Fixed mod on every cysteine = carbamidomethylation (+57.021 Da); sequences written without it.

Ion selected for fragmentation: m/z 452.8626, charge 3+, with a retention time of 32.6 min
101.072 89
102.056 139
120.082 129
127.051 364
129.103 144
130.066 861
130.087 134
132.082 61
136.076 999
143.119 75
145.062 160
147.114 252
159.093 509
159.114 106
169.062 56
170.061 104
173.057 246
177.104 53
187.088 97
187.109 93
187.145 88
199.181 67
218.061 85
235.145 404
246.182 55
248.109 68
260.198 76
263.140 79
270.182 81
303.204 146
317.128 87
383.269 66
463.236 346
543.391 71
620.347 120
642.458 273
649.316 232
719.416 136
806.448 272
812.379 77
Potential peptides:
- GDEGWYWCGVK | confident, 99%
PTMs: only the fixed ones; Share of listed intensity explained: 48%; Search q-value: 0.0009; Species: Equus caballus
Marked peaks:
147.114 → y1
246.182 → y2
303.204 → y3
463.236 → y4
649.316 → y5
812.379 → y6
173.057 → b2
129.103 → y1-H2O
130.087 → y1-NH3
145.062 → a2
218.061 → int(CG)
317.128 → int(CGV)
102.056 → imm. E
136.076 → imm. Y
159.093 → imm. W

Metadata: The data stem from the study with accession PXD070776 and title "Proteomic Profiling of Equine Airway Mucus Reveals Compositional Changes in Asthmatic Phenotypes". Sample from Equus caballus. Conditions of this sample: material: airway mucus from bronchoalveolar lavage fluid; extract: Alcian Blue precipitated mucus pellet, FASP tryptic digest. The protein sample was treated with trypsin for digestion. The mass spectrometer used was Q Exactive HF, with HCD as the fragmentation method.